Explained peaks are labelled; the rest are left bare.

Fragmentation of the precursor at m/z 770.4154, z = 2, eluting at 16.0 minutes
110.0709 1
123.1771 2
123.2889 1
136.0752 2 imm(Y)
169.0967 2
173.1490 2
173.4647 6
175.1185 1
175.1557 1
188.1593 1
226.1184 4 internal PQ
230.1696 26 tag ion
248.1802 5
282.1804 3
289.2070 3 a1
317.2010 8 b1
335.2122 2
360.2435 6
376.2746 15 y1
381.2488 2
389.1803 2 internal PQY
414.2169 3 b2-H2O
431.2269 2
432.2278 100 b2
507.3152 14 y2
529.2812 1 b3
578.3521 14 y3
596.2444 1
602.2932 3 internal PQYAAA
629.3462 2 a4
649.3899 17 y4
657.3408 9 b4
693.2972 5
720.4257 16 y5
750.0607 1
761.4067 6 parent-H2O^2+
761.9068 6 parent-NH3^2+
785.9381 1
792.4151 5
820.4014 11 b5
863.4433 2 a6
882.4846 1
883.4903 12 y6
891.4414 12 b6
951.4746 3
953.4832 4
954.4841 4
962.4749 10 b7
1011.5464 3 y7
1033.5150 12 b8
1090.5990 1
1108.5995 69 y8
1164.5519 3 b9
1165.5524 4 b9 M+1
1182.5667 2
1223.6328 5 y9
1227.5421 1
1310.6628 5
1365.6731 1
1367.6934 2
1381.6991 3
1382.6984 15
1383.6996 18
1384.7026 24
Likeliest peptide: [TMT6plex]-SDPQYAAAMK[TMT6plex] [high]
Modified residues: a TMT 6/10/11-plex tag on the N-terminus and a TMT 6/10/11-plex tag on K10; Mass error: -0.4 ppm; Intensity explained: 74%; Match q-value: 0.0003; Protein match: DNA-directed RNA polymerase subunit (CTHT_0058480, G0SCU7); Position in protein: 120-129; Observed mass: 1538.816 Da; Order not shown by the fragments: none

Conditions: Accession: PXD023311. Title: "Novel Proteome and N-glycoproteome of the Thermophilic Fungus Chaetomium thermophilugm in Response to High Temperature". Sample source (organism): Thermochaetoides thermophila. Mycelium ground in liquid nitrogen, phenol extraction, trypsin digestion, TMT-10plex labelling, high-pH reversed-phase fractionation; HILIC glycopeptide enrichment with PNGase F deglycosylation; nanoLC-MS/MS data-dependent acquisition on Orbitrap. Sample conditions: strain: CGMCC 3.17990; material: mycelium; medium: CCM medium; time: 3 days growth; temperature: 30, 50 and 55 °C mixed in one TMT set; fraction: 1. Cleaved with trypsin. For these measurements the instrument was Q Exactive Plus and fragmentation was done by HCD.